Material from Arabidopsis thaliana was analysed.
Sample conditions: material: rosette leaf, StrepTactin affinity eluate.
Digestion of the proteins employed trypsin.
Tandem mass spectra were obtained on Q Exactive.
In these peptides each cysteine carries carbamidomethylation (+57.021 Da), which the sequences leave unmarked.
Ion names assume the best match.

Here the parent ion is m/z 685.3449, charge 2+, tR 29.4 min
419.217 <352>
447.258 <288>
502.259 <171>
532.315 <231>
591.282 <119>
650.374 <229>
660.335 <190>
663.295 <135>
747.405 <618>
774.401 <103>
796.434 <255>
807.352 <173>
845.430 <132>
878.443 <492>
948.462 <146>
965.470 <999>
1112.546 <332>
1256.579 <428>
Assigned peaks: 419.217 y4 | 532.315 y5 | 747.405 y7 | 878.443 y8 | 965.470 y9 | 1112.546 y10 | 1256.579 y12 | 948.462 y9-NH3 | 591.282 y11-H2O 2+
Possible peptides: {"LGSFSMSQLGQSK": 0.99}
Molecular formula: C58H96N16O20S
Monoisotopic mass: 1368.6708 Da
Precursor mass error: +3.3 ppm
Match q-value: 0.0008
Neutral mass: 1368.675 Da